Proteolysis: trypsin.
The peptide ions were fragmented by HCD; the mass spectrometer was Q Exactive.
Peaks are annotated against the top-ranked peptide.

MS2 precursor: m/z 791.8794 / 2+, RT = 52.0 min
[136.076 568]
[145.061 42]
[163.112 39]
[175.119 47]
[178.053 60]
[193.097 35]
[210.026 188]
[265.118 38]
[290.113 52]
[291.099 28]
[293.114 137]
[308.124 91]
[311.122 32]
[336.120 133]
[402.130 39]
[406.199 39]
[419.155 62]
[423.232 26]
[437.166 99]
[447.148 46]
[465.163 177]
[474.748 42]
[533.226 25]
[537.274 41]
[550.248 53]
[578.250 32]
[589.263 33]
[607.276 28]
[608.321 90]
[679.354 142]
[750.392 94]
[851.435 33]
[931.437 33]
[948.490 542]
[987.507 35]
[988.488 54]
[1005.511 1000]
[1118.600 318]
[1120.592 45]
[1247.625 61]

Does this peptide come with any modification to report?
Yes, the peptide carries deamidation on N1.

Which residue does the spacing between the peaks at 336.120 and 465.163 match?
A difference of 129.043 is observed; it matches glutamate (E), residue mass 129.043.

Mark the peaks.
175.119 -> y(1) +R | 423.232 -> y(3) +FT | 537.274 -> y(4) +N | 608.321 -> y(5) +A | 679.354 -> y(6) +A | 750.392 -> y(7) +A | 851.435 -> y(8) +T | 948.490 -> y(9) +P | 474.748 -> y(9)^2 | 1005.511 -> y(10) +G | 1118.600 -> y(11) +L | 1247.625 -> y(12) +E | 336.120 -> b(3) +N[Deamidated]GY | 465.163 -> b(4) +E | 578.250 -> b(5) +L | 987.507 -> y(10)-18 | 988.488 -> y(10)-17 | 447.148 -> b(4)-18 | 145.061 -> a(2) | 308.124 -> a(3) | 437.166 -> a(4) | 550.248 -> a(5) | 265.118 -> int YE-28 | 293.114 -> int YE | 406.199 -> int YEL | 136.076 -> imm(Y)

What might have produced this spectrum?
N[Deamidated]GYELGPTAAANFTR
Match probability: 98%

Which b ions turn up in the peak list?
b3, b4 and b5.

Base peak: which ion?
Identity of m/z 1005.511: y(10) - the last 10 residues (GPTAAANFTR), charge 1+.